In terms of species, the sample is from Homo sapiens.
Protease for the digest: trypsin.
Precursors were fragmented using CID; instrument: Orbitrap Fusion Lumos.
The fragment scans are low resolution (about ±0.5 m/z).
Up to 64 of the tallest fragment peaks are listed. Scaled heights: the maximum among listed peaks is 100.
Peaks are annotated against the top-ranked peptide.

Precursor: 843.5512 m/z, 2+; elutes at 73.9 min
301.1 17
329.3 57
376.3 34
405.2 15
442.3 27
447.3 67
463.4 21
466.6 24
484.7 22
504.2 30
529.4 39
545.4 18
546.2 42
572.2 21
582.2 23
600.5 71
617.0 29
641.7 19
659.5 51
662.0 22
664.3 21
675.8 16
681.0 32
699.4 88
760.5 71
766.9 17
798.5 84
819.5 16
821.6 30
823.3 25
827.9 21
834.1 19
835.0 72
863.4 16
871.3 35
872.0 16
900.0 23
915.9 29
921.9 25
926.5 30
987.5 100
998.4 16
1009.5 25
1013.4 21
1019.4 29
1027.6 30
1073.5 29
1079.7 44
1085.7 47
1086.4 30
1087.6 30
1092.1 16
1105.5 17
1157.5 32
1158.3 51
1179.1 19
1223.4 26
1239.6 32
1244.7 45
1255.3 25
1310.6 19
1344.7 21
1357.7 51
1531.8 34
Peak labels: 376.3 = y1, 447.3 = y2, 546.2 = y3, 659.5 = y4, 760.5 = y5, 987.5 = y7, 1157.5 = y9, 1244.7 = y10, 1357.7 = y11, 329.3 = b1, 442.3 = b2, 529.4 = b3, 600.5 = b4, 699.4 = b5, 798.5 = b6, 926.5 = b7, 1027.6 = b8, 1239.6 = b10, 1310.6 = b11, 582.2 = b4-H2O, 1009.5 = b8-H2O, 301.1 = a1
Possible peptides:
- (+229.16)-VLSAVVQTLVAK(+229.16) (secure)
Monoisotopic mass: 1685.0857 Da | Precursor mass error: +1.3 ppm | Source protein: Histone-lysine N-methyltransferase, H3 lysine-36 specific (NSD1, Q96L73)